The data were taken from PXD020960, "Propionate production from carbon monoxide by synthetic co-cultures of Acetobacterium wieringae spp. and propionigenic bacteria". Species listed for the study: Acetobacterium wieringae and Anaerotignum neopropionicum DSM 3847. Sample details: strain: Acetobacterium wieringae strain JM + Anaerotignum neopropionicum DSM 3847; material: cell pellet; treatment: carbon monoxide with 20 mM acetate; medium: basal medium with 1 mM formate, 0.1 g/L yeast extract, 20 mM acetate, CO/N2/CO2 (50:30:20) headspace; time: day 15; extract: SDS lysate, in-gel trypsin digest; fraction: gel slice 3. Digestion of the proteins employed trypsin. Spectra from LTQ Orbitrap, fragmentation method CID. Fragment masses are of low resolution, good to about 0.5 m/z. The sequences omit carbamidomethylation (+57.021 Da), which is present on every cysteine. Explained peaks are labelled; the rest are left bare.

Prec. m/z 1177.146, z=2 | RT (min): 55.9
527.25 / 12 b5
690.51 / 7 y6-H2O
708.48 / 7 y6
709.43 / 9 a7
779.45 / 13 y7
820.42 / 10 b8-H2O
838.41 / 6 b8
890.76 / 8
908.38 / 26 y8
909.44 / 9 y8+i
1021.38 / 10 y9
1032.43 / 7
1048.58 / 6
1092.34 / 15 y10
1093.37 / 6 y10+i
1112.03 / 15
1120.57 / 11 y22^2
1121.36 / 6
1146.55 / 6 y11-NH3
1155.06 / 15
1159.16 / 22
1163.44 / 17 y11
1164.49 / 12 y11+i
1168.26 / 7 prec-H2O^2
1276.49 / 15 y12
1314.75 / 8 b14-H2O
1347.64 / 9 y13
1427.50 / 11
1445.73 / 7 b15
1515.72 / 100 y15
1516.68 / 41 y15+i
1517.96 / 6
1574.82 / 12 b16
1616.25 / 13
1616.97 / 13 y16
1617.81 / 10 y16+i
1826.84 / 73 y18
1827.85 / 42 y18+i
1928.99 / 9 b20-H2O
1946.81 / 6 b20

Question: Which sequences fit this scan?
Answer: IPTNTPITPAALAAIEAGEDFLK
Match probability: 0.99